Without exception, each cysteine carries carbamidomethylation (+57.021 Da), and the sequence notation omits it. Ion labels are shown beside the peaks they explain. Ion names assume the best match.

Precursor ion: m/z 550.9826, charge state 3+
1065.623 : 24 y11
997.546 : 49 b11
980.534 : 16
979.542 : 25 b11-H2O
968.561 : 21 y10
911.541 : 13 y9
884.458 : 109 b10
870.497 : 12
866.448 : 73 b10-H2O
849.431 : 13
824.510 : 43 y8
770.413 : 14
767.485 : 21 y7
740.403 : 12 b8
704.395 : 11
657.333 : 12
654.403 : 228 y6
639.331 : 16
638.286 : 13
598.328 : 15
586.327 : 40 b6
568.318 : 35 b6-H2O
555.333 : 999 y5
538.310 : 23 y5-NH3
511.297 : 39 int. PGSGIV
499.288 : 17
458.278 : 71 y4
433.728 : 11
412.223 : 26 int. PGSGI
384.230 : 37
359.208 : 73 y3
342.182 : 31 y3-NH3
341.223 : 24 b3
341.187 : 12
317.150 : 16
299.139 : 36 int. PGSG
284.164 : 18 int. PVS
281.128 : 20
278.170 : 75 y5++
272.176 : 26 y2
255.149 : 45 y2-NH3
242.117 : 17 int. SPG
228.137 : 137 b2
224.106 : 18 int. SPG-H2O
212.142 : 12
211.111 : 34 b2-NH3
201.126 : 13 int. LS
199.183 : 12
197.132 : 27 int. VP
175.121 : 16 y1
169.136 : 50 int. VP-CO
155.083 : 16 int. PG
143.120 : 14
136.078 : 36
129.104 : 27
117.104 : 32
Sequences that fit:
1. VQLSASPGSGIVPVSPR (confidence 99%)
PTMs: none | Precursor mass error: +9.6 ppm | Matched intensity: 87% | Backbone bonds with an ion: 13 of 16 | Taxon: Homo sapiens | Precursor neutral mass: 1649.926 Da

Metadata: The sample was obtained from Homo sapiens. Which fragmentation method? HCD.